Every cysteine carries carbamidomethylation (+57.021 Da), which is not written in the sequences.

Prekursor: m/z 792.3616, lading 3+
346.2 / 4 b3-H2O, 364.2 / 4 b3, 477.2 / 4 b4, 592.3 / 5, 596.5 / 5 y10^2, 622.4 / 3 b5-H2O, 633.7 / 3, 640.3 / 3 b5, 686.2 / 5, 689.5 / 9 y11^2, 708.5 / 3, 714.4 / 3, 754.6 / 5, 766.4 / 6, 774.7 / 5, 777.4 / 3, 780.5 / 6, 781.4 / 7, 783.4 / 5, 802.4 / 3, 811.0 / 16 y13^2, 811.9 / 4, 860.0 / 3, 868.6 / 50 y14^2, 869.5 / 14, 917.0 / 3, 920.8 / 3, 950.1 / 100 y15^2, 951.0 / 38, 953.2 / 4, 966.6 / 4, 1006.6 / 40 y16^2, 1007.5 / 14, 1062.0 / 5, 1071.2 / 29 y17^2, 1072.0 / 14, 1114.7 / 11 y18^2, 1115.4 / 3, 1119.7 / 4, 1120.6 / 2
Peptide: FSELYDNEWTDATEELKER
Confidence: high
Modifications: none; Molecular formula: C104H151N25O39; Monoisotopic mass: 2374.0601 Da; Error: +1.2 ppm; Share of listed intensity explained: 62%; Backbone bonds with an ion: 8 of 18; Order taken from the database: N7-E8, T10-R19

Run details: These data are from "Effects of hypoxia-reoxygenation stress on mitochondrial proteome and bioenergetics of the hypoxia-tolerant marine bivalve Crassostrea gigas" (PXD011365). Organism: Magallana gigas. Conditions of this sample: material: gill mitochondria; extract: phosphoprotein-enriched mitochondrial proteins. Digestion protease: trypsin. Fragments were measured at unit resolution, so match them within 0.5 m/z.